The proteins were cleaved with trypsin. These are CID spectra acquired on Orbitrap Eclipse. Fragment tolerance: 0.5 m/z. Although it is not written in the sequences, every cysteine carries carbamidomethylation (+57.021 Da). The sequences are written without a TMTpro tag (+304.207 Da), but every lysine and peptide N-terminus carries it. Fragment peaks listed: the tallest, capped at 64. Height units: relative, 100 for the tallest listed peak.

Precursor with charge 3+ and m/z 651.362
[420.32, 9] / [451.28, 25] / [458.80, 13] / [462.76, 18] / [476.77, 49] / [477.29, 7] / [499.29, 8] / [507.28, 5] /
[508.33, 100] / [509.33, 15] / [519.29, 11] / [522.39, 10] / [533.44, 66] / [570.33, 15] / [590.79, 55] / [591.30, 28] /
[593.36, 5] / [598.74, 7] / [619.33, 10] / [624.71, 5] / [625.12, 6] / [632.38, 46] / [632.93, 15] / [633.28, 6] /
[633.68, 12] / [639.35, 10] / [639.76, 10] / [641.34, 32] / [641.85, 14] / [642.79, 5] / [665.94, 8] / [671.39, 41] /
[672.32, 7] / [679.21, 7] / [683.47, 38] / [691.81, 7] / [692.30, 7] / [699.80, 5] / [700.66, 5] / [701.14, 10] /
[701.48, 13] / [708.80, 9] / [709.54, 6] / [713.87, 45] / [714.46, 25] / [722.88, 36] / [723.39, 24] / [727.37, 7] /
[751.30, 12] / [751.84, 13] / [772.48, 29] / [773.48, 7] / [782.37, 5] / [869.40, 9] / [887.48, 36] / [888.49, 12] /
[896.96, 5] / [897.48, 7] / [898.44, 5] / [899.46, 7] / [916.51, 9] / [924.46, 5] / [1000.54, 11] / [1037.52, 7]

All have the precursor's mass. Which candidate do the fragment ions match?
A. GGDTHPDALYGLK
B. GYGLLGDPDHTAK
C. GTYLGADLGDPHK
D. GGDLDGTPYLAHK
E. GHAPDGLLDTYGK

E.

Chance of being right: 99%
Matched peaks: 420.32 (b6(2+)) | 451.28 (y1) | 476.77 (b7(2+)) | 499.29 (b2) | 508.33 (y2) | 509.33 (y2 13C) | 533.44 (b8(2+)) | 570.33 (b3) | 590.79 (b9(2+)) | 632.38 (b10-H2O(2+)) | 639.35 (a4) | 641.34 (b10(2+)) | 671.39 (y3) | 672.32 (y3 13C) | 691.81 (y10(2+)) | 713.87 (b11-H2O(2+)) | 722.88 (b11(2+)) | 727.37 (y11(2+)) | 751.84 (b12(2+)) | 772.48 (y4) | 773.48 (y4 13C) | 782.37 (b5) | 887.48 (y5) | 888.49 (y5 13C) | 1000.54 (y6)